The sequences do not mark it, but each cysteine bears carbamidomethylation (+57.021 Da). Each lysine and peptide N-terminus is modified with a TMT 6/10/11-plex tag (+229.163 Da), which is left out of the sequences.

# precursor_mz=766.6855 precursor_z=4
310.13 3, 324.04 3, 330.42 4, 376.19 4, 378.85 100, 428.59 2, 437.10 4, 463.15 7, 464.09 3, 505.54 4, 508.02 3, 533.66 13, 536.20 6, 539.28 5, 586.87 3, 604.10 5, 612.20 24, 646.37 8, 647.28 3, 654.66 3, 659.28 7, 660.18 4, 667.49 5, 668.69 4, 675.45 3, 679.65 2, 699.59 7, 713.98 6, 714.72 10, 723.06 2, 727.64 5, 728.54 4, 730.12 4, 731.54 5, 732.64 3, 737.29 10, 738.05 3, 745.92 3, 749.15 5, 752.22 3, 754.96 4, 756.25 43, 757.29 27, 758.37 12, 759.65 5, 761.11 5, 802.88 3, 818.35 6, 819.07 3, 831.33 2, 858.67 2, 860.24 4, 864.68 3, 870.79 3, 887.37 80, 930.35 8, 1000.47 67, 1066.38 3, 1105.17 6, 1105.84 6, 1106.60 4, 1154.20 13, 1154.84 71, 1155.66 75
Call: EKEELIEEWQPEPLVPPVSK
ID confidence: 0.90
Runners-up: -
PTMs: only the fixed ones
Chemical formula: C133[13C]12H230N27[15N]3O41
Monoisotopic mass: 3062.7148 Da
Precursor mass error: -0.6 ppm
Matched intensity: 58%
Bond coverage: 7 of 19
Source protein: Serine palmitoyltransferase 1 (Sptlc1, O35704)
Residues: 56-75
Protein's organism: Mus musculus
Precursor neutral mass: 3062.713 Da
Order not fixed by the main ion series: E1-Q10, P11-E12, P13-L14, P17-V18
Fragment annotation: y1 376.19, y2 463.15, y4 659.28, y5 756.25, y5++ 378.85, y8++ 533.66, y10++ 646.37, b10++ 887.37, b12++ 1000.47, b14++ 1105.17, b15++ 1154.84, y4 13C 660.18, y5 13C 757.29

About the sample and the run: The sample material stems from Mus musculus. Proteolytic enzyme: trypsin. Ion dissociation was performed by CID. Low-resolution MS/MS; allow 0.5 m/z on fragment masses.